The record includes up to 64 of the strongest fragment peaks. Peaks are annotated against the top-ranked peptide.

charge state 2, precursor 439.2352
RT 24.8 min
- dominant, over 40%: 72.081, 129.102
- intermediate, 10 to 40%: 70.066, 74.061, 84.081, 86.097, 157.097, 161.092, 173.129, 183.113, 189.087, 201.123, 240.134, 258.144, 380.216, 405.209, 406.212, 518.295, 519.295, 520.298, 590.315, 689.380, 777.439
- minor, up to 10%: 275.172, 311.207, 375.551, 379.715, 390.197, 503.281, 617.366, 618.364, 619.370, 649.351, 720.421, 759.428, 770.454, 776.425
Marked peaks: 275.172 = y2, 390.197 = y3, 503.281 = y4, 590.315 = y5, 689.380 = y6, 189.087 = b2, 129.102 = y1-H2O, 258.144 = y2-NH3, 161.092 = a2, 72.081 = immonium V, 74.061 = immonium T, 84.081 = immonium K-NH3, 86.097 = immonium L/I
Matches:
* STVSLDQK (99%)
Molecular formula: C36H64N10O15
Theoretical neutral mass: 876.4553 Da
Precursor error: +0.7 ppm
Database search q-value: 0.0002
Observed mass: 876.456 Da
Residues the ladder does not order: S1-T2, Q7-K8

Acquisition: Sample species: Mus musculus. Sample details: material: nuclear extract; extract: GFP-trap immunoprecipitate. Cleavage enzyme: trypsin. The mass spectrometer used was Q Exactive HF-X, with HCD as the fragmentation method.